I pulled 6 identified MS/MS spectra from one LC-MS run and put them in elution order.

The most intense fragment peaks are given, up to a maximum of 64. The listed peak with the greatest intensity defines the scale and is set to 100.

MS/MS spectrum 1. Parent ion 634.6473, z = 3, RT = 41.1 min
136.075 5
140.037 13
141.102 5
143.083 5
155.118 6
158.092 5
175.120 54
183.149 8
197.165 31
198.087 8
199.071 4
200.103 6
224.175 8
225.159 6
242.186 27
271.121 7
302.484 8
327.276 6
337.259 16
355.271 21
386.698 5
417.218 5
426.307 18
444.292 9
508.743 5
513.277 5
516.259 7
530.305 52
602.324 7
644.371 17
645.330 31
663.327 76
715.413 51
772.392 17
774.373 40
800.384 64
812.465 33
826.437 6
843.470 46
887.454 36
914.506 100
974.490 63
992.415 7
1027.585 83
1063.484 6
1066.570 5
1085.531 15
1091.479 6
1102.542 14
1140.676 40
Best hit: MREVFHQSLEDLQNR (prob. 99%)
Fragment assignments:
136.075 5 none
140.037 13 none
141.102 5 none
143.083 5 none
155.118 6 none
158.092 5 y1-NH3
175.120 54 y1
183.149 8 none
197.165 31 none
198.087 8 none
199.071 4 none
200.103 6 none
224.175 8 none
225.159 6 none
242.186 27 none
271.121 7 b2-NH3
302.484 8 none
327.276 6 none
337.259 16 none
355.271 21 none
386.698 5 none
417.218 5 y3
426.307 18 none
444.292 9 none
508.743 5 none
513.277 5 y4-NH3
516.259 7 b4
530.305 52 y4
602.324 7 none
644.371 17 none
645.330 31 y5
663.327 76 b5
715.413 51 none
772.392 17 a6
774.373 40 y6
800.384 64 b6
812.465 33 none
826.437 6 none
843.470 46 none
887.454 36 y7
914.506 100 none
974.490 63 y8
992.415 7 none
1027.585 83 none
1063.484 6 none
1066.570 5 none
1085.531 15 y9-NH3
1091.479 6 none
1102.542 14 y9
1140.676 40 none
Probably co-isolated: KLIAQAAEGVLR (2+), giving b2 = 242.19, b3 = 355.27, b4 = 426.31, y4 = 444.29, y6 = 644.37, y7 = 715.41, y8 = 843.47, y9 = 914.51, y10 = 1027.59, y11 = 1140.68

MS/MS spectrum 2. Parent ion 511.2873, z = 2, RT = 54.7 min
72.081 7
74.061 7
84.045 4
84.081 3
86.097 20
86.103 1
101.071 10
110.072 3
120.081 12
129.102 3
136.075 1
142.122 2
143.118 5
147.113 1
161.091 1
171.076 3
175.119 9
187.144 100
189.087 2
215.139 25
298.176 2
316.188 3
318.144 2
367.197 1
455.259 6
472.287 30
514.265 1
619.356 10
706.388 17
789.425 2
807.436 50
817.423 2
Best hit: TLTSFPSIR (prob. 99%)
Fragment assignments:
72.081 7 none
74.061 7 a1
84.045 4 none
84.081 3 none
86.097 20 immonium L/I
86.103 1 none
101.071 10 none
110.072 3 none
120.081 12 immonium F
129.102 3 none
136.075 1 none
142.122 2 none
143.118 5 none
147.113 1 none
161.091 1 int. TS-CO
171.076 3 int. TS-H2O
175.119 9 y1
187.144 100 a2
189.087 2 int. TS
215.139 25 b2
298.176 2 b3-H2O
316.188 3 b3
318.144 2 none
367.197 1 none
455.259 6 y4-NH3
472.287 30 y4
514.265 1 none
619.356 10 y5
706.388 17 y6
789.425 2 y7-H2O
807.436 50 y7
817.423 2 none

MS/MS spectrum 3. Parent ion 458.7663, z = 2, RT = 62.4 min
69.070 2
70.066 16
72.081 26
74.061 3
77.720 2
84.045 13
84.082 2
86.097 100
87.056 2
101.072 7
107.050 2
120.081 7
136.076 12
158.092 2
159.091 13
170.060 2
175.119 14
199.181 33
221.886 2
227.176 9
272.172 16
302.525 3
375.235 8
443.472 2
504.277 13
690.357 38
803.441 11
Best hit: ILWESIR (prob. 99%)
Fragment assignments:
69.070 2 none
70.066 16 none
72.081 26 none
74.061 3 none
77.720 2 none
84.045 13 immonium E-H2O
84.082 2 none
86.097 100 immonium L/I
87.056 2 none
101.072 7 none
107.050 2 none
120.081 7 none
136.076 12 none
158.092 2 y1-NH3
159.091 13 immonium W
170.060 2 none
175.119 14 y1
199.181 33 a2
221.886 2 none
227.176 9 b2
272.172 16 none
302.525 3 none
375.235 8 y3
443.472 2 none
504.277 13 y4
690.357 38 y5
803.441 11 y6

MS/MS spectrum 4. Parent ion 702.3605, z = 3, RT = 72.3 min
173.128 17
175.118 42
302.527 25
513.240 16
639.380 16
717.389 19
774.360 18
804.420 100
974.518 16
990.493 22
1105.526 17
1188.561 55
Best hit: GIC(cam)SLRTDLDGISDNITVR (prob. 90%)
Fragment assignments:
173.128 17 none
175.118 42 y1
302.527 25 none
513.240 16 b5-H2O
639.380 16 none
717.389 19 y6
774.360 18 none
804.420 100 y7
974.518 16 y9
990.493 22 none
1105.526 17 none
1188.561 55 b11

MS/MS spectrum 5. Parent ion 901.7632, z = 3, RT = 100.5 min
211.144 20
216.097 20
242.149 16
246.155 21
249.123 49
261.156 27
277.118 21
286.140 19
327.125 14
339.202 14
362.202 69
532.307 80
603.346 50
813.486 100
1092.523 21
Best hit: EFFGTSQLSQFM(ox)DQNNPLAGLTNK (prob. 90%)
Fragment assignments:
211.144 20 int. PL
216.097 20 int. SQ
242.149 16 int. QL
246.155 21 none
249.123 49 a2
261.156 27 y2
277.118 21 b2
286.140 19 none
327.125 14 none
339.202 14 int. PLAG
362.202 69 y3
532.307 80 y5
603.346 50 y6
813.486 100 y8
1092.523 21 none

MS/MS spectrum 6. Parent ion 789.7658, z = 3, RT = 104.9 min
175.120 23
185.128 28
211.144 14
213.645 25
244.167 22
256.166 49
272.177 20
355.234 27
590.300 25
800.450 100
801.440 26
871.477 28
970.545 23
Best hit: IAAVIVEASAANMGVVAPLPGFNR (prob. 90%)
Fragment assignments:
175.120 23 y1
185.128 28 b2
211.144 14 int. PL
213.645 25 none
244.167 22 none
256.166 49 b3
272.177 20 none
355.234 27 b4
590.300 25 y5
800.450 100 none
801.440 26 none
871.477 28 y8
970.545 23 y9

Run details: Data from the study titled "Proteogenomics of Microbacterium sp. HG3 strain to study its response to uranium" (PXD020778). The biological source of the sample is Microbacterium sp. Digestion of the proteins employed trypsin. What were the spectra measured on? Q Exactive HF.